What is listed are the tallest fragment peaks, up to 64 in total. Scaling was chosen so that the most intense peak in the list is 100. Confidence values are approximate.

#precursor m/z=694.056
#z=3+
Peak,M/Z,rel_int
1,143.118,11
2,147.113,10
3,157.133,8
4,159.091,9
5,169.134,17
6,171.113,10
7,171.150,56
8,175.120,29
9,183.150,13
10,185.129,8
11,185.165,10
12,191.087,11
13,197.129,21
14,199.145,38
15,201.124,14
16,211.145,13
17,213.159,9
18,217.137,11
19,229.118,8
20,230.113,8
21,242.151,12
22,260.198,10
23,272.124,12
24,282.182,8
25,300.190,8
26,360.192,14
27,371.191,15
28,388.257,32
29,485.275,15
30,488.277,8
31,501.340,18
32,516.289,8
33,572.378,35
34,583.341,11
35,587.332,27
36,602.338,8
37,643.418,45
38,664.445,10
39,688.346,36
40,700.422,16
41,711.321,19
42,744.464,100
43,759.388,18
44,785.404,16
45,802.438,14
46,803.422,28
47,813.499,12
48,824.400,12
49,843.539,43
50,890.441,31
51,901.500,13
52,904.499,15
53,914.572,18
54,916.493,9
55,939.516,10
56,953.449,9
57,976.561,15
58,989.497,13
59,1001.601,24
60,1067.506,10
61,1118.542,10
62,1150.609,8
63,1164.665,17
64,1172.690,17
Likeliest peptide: VVTSTLSDLYSAVTAAIGALK
Match confidence: very strong, 99%
Close rivals: n/a
Molecular formula: C93H158N22O31
Theoretical neutral mass: 2079.1463 Da
Intensity explained: 53%
Bond coverage: 15 of 20
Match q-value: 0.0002
From protein: Citrate synthase (gltA1, A0ABY3YXI8)
Position in protein: 200-220
Neutral mass: 2079.146 Da
Peak identities:
| m/z | ion |
|---|---|
| 744.464 | y8 |
| 171.150 | a2 |
| 643.418 | y7 |
| 843.539 | y9 |
| 199.145 | b2 |
| 572.378 | y6 |
| 388.257 | y4 |
| 803.422 | b8 |
| 1001.601 | y11 |
| 501.340 | y5 |
| 914.572 | y10 |
| 1164.665 | y12 |
| 785.404 | b8-H2O |
| 201.124 | VT internal |
| 242.151 | AIG internal |
| 583.341 | b6-H2O |
| 143.118 | AV-CO internal |
| 147.113 | y1 |
| 171.113 | AV internal |
| 260.198 | y2 |
| 916.493 | b9 |
| 300.190 | b3 |
| 185.129 | AI internal |
| 229.118 | DL internal |
| 157.133 | AI-CO internal |
| 488.277 | b5 |
| 282.182 | b3-H2O |

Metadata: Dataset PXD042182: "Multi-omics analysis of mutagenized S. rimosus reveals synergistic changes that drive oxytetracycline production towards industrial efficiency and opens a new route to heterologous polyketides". organism=Streptomyces rimosus subsp. rimosus. Sample details: material: cells. The digestion used trypsin. Instrument for these spectra: Q Exactive HF. These are deconvoluted peaks, so an ion of higher charge, the precursor included, can appear at its 1+ m/z.